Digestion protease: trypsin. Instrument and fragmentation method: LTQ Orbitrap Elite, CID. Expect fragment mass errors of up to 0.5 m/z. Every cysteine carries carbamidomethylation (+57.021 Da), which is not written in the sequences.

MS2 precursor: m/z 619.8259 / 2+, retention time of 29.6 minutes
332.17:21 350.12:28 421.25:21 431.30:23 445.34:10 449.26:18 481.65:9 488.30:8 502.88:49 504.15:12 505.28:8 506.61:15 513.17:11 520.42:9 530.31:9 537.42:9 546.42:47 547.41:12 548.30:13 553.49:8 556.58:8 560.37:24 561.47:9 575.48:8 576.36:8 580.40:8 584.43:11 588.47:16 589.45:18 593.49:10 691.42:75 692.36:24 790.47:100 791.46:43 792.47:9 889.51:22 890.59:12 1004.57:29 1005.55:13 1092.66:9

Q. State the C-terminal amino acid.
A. Lysine, symbol K.

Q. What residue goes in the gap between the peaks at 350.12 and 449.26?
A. Spacing 99.14 -> valine (V), residue mass 99.07.

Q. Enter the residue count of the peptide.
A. A total of 11 residues.

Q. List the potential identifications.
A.
#1 FSDVVMEVGKK	0.99

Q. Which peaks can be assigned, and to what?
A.
- 332.17: b3-H2O or y3
- 350.12: b3
- 421.25: a4
- 431.30: y4
- 445.34: y8^2+
- 449.26: b4
- 502.88: y9^2+
- 530.31: b5-H2O
- 546.42: y10^2+
- 548.30: b5
- 560.37: y5
- 561.47: y5 13C
- 691.42: y6
- 692.36: y6 13C
- 790.47: y7
- 791.46: y7 13C
- 889.51: y8
- 890.59: y8 13C
- 1004.57: y9
- 1005.55: y9 13C
- 1092.66: b10

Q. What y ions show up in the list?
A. y4, y5, y6, y7, y8, y9 and y10.

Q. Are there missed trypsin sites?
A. n = 1; after K10.

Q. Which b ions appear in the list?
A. b3, b4, b5 and b10.

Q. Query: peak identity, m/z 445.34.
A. That peak, m/z 445.34, is y8^2+: the last 8 residues (VVMEVGKK), charge 2+.